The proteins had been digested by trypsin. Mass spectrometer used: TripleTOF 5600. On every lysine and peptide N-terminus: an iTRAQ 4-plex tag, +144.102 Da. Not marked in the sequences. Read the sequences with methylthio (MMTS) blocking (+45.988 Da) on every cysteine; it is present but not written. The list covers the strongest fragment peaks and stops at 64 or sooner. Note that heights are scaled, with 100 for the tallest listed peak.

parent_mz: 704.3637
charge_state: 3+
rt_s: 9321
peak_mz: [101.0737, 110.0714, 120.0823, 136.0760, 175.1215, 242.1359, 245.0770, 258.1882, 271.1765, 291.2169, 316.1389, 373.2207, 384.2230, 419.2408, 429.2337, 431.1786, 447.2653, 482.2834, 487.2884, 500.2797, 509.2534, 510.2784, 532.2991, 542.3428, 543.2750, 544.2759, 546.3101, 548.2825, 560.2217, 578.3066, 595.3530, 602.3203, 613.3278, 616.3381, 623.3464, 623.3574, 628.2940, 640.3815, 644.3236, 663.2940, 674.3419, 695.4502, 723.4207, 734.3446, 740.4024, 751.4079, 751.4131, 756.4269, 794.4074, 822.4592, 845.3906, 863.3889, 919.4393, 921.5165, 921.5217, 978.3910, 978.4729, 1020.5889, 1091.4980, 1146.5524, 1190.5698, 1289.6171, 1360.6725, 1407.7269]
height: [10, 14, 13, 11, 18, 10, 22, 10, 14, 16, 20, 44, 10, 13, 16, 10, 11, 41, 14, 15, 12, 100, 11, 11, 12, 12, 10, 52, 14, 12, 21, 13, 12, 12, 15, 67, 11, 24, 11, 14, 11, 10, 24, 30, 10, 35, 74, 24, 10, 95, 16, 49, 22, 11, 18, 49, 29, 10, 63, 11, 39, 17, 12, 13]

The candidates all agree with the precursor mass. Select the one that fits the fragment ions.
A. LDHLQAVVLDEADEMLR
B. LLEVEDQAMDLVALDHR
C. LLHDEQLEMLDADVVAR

Choice A, LDHLQAVVLDEADEMLR. Matches (b and y ions) = 16 for A, 1 for B and 2 for C.

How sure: confident
Peak labels: 110.0714: H immonium, 175.1215: y1, 245.0770: int(DE), 258.1882: b1, 271.1765: y2-NH3, 373.2207: b2, 419.2408: y3, 482.2834: a3, 510.2784: b3, 548.2825: y4, 616.3381: b10-NH3++, 623.3574: b4, 723.4207: a5, 734.3446: y6, 751.4131: b5, 822.4592: b6, 845.3906: y7-H2O, 863.3889: y7, 921.5217: b7, 1020.5889: b8, 1091.4980: y9, 1190.5698: y10, 1289.6171: y11, 1360.6725: y12